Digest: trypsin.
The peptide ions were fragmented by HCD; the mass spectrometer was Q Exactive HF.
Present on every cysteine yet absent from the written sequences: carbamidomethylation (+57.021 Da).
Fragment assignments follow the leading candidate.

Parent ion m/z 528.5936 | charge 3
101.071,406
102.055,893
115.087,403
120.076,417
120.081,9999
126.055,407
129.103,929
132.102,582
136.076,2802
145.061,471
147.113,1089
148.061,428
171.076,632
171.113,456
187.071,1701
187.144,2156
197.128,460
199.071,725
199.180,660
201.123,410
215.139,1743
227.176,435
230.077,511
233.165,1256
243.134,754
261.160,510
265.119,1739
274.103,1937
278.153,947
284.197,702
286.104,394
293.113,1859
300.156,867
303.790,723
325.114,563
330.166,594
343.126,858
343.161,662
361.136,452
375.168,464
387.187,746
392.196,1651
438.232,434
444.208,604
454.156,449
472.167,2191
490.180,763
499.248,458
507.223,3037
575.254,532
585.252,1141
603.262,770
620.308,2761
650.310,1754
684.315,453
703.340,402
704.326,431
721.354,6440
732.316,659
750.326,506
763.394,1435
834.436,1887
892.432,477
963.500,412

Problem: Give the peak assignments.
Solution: {"a1": 102.055, "F immonium": 120.081, "y1-18": 129.103, "internal SG": 145.061, "y1": 147.113, "internal GE": 187.071, "internal IT-28": 187.144, "internal IT-18": 197.128, "b2-18": 199.071, "internal IT": 215.139, "internal DN": 230.077, "internal LF-28": 233.165, "internal EL": 243.134, "internal LF": 261.160, "internal SGE": 274.103, "y2": 278.153, "b3-18": 286.104, "internal GEL": 300.156, "internal TLD": 330.166, "b4-18": 343.126, "internal LDN": 343.161, "b4": 361.136, "y3-17": 375.168, "internal SGEL": 387.187, "y3": 392.196, "internal TLDN": 444.208, "b5-18": 472.167, "b5": 490.180, "y4": 507.223, "b6-18": 585.252, "b6": 603.262, "y5": 620.308, "y6-18": 703.340, "y6-17": 704.326, "y6": 721.354, "b7-18": 732.316, "b7": 750.326, "y7": 834.436, "y8-18": 963.500}

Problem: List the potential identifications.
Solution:
  ESSGELFITLDNMK: 99%